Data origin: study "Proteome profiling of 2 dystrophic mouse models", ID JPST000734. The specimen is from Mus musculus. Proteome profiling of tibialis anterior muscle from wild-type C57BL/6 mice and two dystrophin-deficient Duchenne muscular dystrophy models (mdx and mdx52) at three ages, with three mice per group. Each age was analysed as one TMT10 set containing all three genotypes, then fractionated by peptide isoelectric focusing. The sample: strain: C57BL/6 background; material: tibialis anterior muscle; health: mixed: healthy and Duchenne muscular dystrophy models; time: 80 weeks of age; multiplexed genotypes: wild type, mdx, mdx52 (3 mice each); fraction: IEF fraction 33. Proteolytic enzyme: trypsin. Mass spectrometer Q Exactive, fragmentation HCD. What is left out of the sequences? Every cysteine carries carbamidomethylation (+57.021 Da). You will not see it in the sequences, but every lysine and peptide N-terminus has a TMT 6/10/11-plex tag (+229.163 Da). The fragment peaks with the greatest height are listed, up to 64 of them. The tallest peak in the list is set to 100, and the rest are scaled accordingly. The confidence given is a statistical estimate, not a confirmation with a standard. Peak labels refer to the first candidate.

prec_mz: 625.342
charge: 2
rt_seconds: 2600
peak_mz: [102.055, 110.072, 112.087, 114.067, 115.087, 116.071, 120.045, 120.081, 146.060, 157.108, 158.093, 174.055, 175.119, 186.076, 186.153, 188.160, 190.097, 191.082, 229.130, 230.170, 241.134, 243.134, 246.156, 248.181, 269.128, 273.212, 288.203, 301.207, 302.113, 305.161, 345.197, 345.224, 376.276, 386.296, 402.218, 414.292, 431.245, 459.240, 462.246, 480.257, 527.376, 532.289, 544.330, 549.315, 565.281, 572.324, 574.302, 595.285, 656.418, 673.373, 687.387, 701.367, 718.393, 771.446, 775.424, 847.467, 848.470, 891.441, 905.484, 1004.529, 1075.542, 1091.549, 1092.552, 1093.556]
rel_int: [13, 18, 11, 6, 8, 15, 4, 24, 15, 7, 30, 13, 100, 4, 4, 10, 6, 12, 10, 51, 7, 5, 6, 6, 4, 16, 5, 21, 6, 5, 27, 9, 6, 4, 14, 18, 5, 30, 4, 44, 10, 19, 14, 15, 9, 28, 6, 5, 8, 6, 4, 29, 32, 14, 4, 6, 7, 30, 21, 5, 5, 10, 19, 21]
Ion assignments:
ion	m/z
imm(E)	102.055
imm(R-NH3)	112.087
y1-H2O	157.108
y1-NH3	158.093
y1	175.119
y2-NH3	229.130
tag ion	230.170
int. LE	243.134
y2	246.156
b1	345.197
a2	431.245
b2	459.240
y4-NH3	532.289
a3	544.330
y4	549.315
b3	572.324
a4	673.373
b4	701.367
b5	891.441
y7	905.484
b6	1004.529
Assignment: DNLEW[+3.9949]LAR, probability 90%
Modifications: oxidation to kynurenine on W5 | Molecular formula: C52[13C]4H89N14[15N]O17 | Monoisotopic mass: 1248.6665 Da | Cleavages seen: 7 of 7 | From protein: 26S proteasome non-ATPase regulatory subunit 1 (Psmd1, Q3TXS7) | Location: 388-395 | Taxon: Mus musculus | Observed mass: 1248.669 Da | Order taken from the database: none